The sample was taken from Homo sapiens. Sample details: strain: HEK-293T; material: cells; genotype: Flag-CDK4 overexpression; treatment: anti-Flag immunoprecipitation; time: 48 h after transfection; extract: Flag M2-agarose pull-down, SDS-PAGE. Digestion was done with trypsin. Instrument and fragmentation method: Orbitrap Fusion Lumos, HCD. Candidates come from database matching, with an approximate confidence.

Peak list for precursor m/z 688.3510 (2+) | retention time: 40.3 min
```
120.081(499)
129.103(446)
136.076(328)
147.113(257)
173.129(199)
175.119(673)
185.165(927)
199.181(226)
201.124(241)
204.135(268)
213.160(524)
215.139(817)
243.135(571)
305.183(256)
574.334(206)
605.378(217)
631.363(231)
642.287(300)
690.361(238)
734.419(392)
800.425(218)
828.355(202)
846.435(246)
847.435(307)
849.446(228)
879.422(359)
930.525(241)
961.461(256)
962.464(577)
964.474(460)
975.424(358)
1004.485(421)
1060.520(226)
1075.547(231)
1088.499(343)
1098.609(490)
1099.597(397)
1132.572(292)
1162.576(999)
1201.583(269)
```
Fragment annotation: y1 +R = 175.119 | y5 = 605.378 | y6 +E = 734.419 | y7 +D = 849.446 | y8 +D = 964.474 | b5 = 642.287 | b7 +EG = 828.355 | b8 +F = 975.424 | b9 +I = 1088.499 | b10 +I = 1201.583 | immonium F = 120.081
Suggested sequence: [+27.9949]-NIRDDEGFIIR, tentative
Observed mass: 1374.687 Da